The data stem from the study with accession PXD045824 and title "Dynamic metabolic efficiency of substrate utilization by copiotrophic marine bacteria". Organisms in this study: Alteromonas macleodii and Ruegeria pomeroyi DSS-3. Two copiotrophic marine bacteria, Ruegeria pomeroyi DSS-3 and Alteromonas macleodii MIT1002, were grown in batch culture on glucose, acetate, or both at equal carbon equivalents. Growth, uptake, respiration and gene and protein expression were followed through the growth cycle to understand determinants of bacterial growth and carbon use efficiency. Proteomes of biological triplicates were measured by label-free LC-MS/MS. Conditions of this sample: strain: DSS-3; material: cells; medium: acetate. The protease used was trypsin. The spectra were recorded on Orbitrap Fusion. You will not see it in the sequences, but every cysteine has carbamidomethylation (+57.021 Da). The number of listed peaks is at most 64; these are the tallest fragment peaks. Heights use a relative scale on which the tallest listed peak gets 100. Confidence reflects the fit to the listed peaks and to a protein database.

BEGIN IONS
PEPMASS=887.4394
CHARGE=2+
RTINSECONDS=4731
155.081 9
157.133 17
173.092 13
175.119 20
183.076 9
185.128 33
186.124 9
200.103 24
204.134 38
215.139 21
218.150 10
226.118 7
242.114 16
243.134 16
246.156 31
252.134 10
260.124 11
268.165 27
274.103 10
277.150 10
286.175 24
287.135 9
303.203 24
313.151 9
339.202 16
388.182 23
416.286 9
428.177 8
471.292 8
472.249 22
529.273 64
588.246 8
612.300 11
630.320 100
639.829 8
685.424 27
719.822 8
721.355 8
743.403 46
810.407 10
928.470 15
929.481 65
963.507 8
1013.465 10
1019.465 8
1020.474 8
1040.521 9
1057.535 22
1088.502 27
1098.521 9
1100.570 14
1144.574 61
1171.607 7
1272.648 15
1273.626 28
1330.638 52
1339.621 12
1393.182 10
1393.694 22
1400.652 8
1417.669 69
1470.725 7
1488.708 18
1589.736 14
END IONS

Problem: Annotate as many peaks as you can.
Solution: 175.12 y1 | 246.16 y2 | 472.25 y4 | 529.27 y5 | 743.40 y7 | 929.48 y8 | 1057.54 y9 | 1273.63 y11 | 1330.64 y12 | 1417.67 y13 | 1488.71 y14 | 1589.74 y15 | 185.13 b2 | 286.18 b3 | 1144.57 b11 | 1040.52 y9-17 | 1400.65 y13-17 | 268.17 b3-18 | 339.20 b4-18 | 612.30 b7-18 | 1013.47 b10-18 | 157.13 a2 | 155.08 internal-GP | 173.09 internal-AT | 215.14 internal-IT | 274.10 internal-SGE

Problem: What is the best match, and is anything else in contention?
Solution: IATASGESQWITGPEAR, 0.99
Probably co-isolated: TSAQITAHYDPATLVGK [z=2] - 204.13 y2 | 260.12 b3 | 303.20 y3 | 388.18 b4 | 416.29 y4 | 685.42 y7 | 810.41 b8 | 1088.50 b10 | 1100.57 y10 | 1171.61 y11 | 1470.73 b14